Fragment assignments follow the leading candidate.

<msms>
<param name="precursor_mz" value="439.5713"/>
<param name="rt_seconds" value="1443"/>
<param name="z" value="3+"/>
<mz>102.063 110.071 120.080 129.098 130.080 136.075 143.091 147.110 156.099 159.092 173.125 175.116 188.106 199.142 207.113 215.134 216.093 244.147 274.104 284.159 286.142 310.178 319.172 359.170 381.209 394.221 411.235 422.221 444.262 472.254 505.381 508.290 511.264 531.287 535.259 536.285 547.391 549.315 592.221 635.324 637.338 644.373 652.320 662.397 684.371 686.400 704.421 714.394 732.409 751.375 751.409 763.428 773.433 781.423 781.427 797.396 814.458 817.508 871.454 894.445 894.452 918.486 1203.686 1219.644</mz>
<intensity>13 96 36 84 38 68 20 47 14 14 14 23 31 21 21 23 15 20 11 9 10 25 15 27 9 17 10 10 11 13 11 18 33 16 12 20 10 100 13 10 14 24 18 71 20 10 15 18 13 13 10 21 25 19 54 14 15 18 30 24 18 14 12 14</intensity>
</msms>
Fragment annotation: immonium H at 110.07; immonium F at 120.08; immonium Y at 136.08; y_1 at 147.11; b_3 at 286.14; y_2 at 310.18; int. PFN at 359.17; b_4-H2O at 381.21; int. PFNI at 472.25; a_5 at 508.29; b_5 at 536.29; y_5 at 684.37; y_6 at 781.42; b_8 at 894.45; y_7 at 918.49; y_10 at 1219.64
Plausible peptides:
  PTSLHPFNIYK [confident]
Modified residues: none | Molecular formula: C63H93N15O16 | Monoisotopic mass: 1315.6925 Da | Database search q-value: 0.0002 | Observed mass: 1315.692 Da | Order not shown by the fragments: T2-S3, F7-N8

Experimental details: The protein sample was treated with trypsin for digestion.